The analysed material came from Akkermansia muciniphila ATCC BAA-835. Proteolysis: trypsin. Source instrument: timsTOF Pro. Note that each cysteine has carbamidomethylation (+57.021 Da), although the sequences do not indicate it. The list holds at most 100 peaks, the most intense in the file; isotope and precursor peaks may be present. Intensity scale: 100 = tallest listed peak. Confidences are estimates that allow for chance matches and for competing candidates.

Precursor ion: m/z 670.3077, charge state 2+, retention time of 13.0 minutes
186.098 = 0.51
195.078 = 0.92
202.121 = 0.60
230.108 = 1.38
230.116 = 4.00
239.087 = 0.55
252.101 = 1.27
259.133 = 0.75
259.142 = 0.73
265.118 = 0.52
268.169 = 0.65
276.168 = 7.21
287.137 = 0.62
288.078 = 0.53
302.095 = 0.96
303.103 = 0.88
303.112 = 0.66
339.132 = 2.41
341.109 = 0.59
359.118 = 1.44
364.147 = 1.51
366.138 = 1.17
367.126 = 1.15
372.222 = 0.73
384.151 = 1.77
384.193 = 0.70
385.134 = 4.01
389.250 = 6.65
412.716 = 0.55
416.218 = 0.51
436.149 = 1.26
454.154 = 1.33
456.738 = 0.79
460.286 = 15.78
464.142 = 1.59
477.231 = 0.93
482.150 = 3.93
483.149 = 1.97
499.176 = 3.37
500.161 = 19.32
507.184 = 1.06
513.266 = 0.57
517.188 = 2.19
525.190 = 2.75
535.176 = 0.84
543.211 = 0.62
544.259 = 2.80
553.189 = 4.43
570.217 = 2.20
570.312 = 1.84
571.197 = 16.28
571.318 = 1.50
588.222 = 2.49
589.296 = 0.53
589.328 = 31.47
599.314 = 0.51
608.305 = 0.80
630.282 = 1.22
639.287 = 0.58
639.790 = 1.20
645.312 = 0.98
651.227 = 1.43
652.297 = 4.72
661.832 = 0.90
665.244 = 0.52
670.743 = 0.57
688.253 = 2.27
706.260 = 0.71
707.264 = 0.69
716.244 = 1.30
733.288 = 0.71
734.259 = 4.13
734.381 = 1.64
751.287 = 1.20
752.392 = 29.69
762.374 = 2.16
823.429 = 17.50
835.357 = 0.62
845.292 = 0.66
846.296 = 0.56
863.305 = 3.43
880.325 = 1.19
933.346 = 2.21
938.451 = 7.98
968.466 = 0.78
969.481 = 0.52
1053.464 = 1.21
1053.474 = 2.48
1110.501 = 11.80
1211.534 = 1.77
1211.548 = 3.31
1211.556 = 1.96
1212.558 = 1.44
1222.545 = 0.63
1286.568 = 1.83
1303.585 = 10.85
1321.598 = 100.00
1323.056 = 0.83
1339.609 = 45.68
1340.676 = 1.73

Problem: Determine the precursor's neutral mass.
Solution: The m/z less the proton mass (1.00728), all multiplied by 2, is 1338.601 Da.

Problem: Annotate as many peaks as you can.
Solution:
m/z 1339.61: p
m/z 589.33: y5
m/z 752.39: y6
m/z 500.16: b5-NH3
m/z 823.43: y7
m/z 571.20: b6-NH3
m/z 460.29: y4
m/z 1110.50: y10
m/z 938.45: y8
m/z 276.17: y2
m/z 389.25: y3
m/z 734.26: b7-NH3
m/z 385.13: b4-NH3
m/z 230.12: b2
m/z 863.31: b8-NH3
m/z 499.18: b5-H2O
m/z 588.22: b6
m/z 1053.47: y9
m/z 933.35: b9-H2O
m/z 570.22: b6-H2O
m/z 517.19: b5
m/z 1211.56: y11
m/z 384.15: b4-H2O
m/z 734.38: y6-H2O
m/z 364.15: internal AYE
m/z 359.12: internal GDDA
m/z 1212.56: y11 isotope
m/z 751.29: b7
m/z 880.33: b8
m/z 477.23: internal YEAL
m/z 372.22: y3-NH3
m/z 259.14: a3
m/z 733.29: b7-H2O
m/z 287.14: b3
m/z 202.12: a2

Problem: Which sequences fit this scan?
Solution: QTGDDAYEALTR (very high, 99%)

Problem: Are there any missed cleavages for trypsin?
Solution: Missed sites: 0.